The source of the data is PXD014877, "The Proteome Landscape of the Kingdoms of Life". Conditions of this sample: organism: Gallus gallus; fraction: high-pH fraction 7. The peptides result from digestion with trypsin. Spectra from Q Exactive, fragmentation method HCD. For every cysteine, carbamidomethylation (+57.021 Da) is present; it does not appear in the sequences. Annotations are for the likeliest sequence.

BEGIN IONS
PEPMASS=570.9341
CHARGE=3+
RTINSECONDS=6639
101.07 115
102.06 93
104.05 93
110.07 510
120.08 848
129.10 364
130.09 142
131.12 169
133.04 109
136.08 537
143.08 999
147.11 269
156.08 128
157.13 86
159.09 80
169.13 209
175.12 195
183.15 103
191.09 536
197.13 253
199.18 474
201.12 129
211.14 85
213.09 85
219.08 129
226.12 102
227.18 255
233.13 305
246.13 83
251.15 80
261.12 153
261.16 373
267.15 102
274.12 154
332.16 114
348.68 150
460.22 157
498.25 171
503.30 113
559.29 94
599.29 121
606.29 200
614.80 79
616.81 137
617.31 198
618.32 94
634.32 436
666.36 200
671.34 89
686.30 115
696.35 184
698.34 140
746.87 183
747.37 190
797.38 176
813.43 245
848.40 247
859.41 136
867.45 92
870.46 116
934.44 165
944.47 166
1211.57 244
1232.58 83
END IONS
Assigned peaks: immonium Q = 101.07, immonium E = 102.06, immonium M = 104.05, immonium H = 110.07, immonium F = 120.08, y1-H2O+ = 129.10, y1-NH3+ = 130.09, immonium Y = 136.08, y1+ = 147.11, a2+ = 191.09, b2+ = 219.08, y2+ = 261.16, int(PYA) = 332.16, int(PYAQ) = 460.22, y12+++ = 498.25, y10++ = 616.81, y10++ isotope = 617.31, y5+ = 634.32, int(PYAQVH) = 696.35, y11++ = 698.34, y12++ = 746.87, y12++ isotope = 747.37, y6+ = 797.38, y7+ = 934.44
Interpretation: SMPYAQVHYPFENK - 99%
Elemental formula: C79H111N19O22S
Intensity explained: 47%
Backbone bonds with an ion: 8 of 13
Observed mass: 1709.780 Da
Order not shown by the fragments: S1-M2, A5-V7, P10-E12